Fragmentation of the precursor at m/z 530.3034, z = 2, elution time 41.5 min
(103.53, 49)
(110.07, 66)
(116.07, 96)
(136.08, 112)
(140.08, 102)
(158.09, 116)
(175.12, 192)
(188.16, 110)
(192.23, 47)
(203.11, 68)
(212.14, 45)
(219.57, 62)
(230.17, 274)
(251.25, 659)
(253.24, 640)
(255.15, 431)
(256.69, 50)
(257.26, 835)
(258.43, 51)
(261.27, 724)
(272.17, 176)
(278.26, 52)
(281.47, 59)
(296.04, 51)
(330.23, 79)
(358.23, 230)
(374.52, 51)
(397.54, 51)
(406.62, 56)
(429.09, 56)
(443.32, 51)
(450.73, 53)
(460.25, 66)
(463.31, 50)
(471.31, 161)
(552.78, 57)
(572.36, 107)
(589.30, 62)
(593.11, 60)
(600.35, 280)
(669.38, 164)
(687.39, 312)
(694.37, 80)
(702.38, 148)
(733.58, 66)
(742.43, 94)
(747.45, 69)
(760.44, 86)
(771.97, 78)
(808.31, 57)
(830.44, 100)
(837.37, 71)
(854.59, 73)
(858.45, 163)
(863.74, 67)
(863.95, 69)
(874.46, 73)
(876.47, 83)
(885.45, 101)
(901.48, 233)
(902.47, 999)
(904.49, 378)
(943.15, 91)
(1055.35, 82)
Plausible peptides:
1. [TMT6plex]-QLESTPR, secure
Modifications: a TMT 6/10/11-plex tag on the N-terminus | Chemical formula: C42[13C]4H79N12[15N]O15 | Error: -0.1 ppm | Cleavages seen: 6 of 6 | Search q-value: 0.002 | Source protein: protein-tyrosine-phosphatase (MGAL_10B073962, A0A8B6CWI5) | Protein positions: 330-336 | Organism: Mytilus galloprovincialis | Measured neutral mass: 1058.592 Da
Annotated peaks: y1-NH3 = 158.09, y1 = 175.12, intact tag = 230.17, y2-NH3 = 255.15, y2 = 272.17, a1 = 330.23, b1 = 358.23, a2 = 443.32, y4 = 460.25, b2 = 471.31, a3 = 572.36, y5 = 589.30, b3 = 600.35, b4-H2O = 669.38, b4 = 687.39, y6 = 702.38

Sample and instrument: Sample organism: Mytilus galloprovincialis. The sample: run type: fraction series; material: gills; mixed conditions: control, solvent control (acetone) and TDCPP 10 µg/L at 7 and 28 days; extract: high pH reversed-phase peptide fraction; fraction: fraction 2. The enzyme used for digestion was trypsin. Note that the instrument was LTQ Orbitrap Elite.